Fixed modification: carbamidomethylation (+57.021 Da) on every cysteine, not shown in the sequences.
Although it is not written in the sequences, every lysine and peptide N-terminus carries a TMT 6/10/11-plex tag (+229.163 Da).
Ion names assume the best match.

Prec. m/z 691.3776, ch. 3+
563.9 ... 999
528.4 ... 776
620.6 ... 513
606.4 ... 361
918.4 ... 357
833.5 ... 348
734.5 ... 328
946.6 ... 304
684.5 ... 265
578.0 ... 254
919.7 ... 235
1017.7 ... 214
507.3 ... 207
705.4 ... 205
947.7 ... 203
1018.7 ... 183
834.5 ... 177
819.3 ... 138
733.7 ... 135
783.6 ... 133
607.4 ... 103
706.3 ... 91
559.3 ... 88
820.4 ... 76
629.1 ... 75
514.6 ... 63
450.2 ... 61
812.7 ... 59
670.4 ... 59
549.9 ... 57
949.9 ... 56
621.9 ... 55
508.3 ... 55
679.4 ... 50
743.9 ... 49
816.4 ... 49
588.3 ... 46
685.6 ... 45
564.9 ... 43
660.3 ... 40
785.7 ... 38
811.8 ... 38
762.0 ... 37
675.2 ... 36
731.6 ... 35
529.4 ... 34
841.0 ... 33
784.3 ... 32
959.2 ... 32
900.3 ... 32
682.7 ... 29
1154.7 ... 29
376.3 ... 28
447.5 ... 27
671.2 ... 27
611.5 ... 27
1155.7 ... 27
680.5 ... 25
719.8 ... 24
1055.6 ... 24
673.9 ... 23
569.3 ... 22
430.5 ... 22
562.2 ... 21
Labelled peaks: 450.2: y_4, 507.3: y_5 +G, 606.4: y_6 +V, 705.4: y_7 +V, 833.5: y_8 +Q, 946.6: y_9 +I, 1017.7: y_10 +A, 1154.7: y_11 +H, 578.0: y_11++, 559.3: b_3 +TVE, 819.3: b_5 +EM, 918.4: b_6 +V, 1055.6: b_7 +H, 528.4: b_7++, 563.9: b_8++ +A, 620.6: b_9++ +I, 684.5: b_10++ +Q, 733.7: b_11++ +V, 783.6: b_12++ +V, 588.3: y_6-H2O, 670.4: b_4-H2O, 508.3: y_5 iso1, 607.4: y_6 iso1, 671.2: b_4-H2O iso1, 706.3: y_7 iso1, 820.4: b_5 iso1, 834.5: y_8 iso1, 947.7: y_9 iso1
Candidate: TVEEMVHAIQVVGGFAR - confident, 99%
Mods: only the fixed ones | Chemical formula: C89[13C]4H151N24[15N]O26S | Share of listed intensity explained: 76% | Organism: Paratrimastix pyriformis | Peptide ends: one end was not made by the enzyme

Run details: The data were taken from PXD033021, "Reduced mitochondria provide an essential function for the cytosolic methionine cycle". The sample comes from Paratrimastix pyriformis. The sample: material: cells; tmt channels: differential centrifugation subcellular fractions (LOPIT). Digestion: trypsin. The spectra come from Orbitrap Fusion, and fragmentation was by CID. Fragment tolerance: 0.5 m/z.